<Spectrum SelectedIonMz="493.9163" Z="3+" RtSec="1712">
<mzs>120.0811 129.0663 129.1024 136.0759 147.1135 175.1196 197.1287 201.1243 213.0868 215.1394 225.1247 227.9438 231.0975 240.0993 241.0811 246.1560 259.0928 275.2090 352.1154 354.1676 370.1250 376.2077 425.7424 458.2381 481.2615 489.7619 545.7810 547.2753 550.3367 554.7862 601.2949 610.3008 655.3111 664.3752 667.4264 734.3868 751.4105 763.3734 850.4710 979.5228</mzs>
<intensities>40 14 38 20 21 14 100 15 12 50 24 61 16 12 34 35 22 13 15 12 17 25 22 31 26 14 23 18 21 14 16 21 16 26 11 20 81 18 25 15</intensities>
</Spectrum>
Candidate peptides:
- ELEEEVSNFQKK 99%
Mods: none
Chemical formula: C64H102N16O24
Theoretical neutral mass: 1478.7253 Da
Precursor error: +1.2 ppm
Backbone bonds with an ion: 8 of 11
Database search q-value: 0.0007
Source protein: Septin-11 (Septin11, Q8C1B7)
Protein positions: 387-398
Measured neutral mass: 1478.727 Da
Stretches of unproven order: E1-E3, F9-Q10
Labelled peaks:
m/z 147.1135: y1
m/z 275.2090: y2
m/z 550.3367: y4
m/z 664.3752: y5
m/z 751.4105: y6
m/z 376.2077: y6^2+
m/z 850.4710: y7
m/z 425.7424: y7^2+
m/z 979.5228: y8
m/z 554.7862: y9^2+
m/z 129.1024: y1-H2O
m/z 734.3868: y6-NH3
m/z 481.2615: y8-H2O^2+
m/z 545.7810: y9-H2O^2+
m/z 610.3008: y10-H2O^2+
m/z 225.1247: b2-H2O
m/z 354.1676: b3-H2O
m/z 215.1394: a2
m/z 231.0975: internal EE-CO
m/z 241.0811: internal EE-H2O
m/z 259.0928: internal EE
m/z 120.0811: immonium F

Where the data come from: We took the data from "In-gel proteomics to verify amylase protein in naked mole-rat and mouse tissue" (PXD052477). The study's record names Mus musculus and Heterocephalus glaber. Sample details: extract: in-gel tryptic digest. The digestion used trypsin. Acquisition: HCD on Orbitrap Exploris 480.